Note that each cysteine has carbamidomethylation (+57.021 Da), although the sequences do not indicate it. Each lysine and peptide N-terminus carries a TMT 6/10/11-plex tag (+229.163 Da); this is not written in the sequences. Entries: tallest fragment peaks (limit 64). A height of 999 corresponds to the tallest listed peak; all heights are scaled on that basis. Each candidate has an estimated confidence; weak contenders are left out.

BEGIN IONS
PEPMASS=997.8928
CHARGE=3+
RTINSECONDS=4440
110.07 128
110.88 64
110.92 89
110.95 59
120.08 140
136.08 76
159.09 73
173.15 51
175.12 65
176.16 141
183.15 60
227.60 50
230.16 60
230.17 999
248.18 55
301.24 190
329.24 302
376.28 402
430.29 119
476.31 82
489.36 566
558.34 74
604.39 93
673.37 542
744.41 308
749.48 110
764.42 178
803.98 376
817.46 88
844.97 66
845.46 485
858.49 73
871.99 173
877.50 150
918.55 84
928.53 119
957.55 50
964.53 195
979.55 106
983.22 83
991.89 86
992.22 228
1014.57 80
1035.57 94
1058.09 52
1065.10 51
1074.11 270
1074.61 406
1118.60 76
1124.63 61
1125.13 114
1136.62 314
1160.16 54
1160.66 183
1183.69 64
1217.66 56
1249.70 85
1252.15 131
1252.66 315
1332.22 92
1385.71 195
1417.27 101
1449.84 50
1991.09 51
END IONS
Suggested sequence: VTQDATPGSALDKITASLCDLK [confident]
PTMs: only the fixed ones
Molecular formula: C121[13C]12H226N29[15N]3O42S
Precursor mass error: -0.0 ppm
Explained intensity: 79%
Bond coverage: 16 of 21
Protein match: Hydroxymethylglutaryl-CoA synthase, cytoplasmic (Hmgcs1, Q8JZK9)
Residues: 388-409
Organism: Mus musculus
Residues the ladder does not order: P7-D12
Assignments:
230.17  cleaved tag
489.36  y2
673.37  b4
845.46  b6
1074.61  y16²⁺+i
376.28  y1
803.98  y10²⁺
1252.66  b20²⁺+i
1136.62  y8
744.41  b5
329.24  b1
1074.11  y16²⁺
992.22  precursor-NH3³⁺
964.53  y6
1385.71  b12
301.24  a1
764.42  y4
871.99  b13²⁺
877.50  y5
1252.15  b20²⁺
928.53  b14²⁺
430.29  b2
1125.13  y17²⁺+i
1035.57  y7
604.39  y3
1332.22  y21²⁺
817.46  a6
991.89  precursor-H2O³⁺
1249.70  y9
1014.57  b16²⁺
1118.60  y8-H2O
558.34  b3
1124.63  y17²⁺
1217.66  y19²⁺
1160.16  y18²⁺
1058.09  b17²⁺
1065.10  y16-H2O²⁺

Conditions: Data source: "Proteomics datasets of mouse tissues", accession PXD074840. organism=Mus musculus. Sample details: strain: C57BL/6N; sex: male and female mixed in TMT set. Digested with trypsin. Acquired on Orbitrap Exploris 240 with HCD.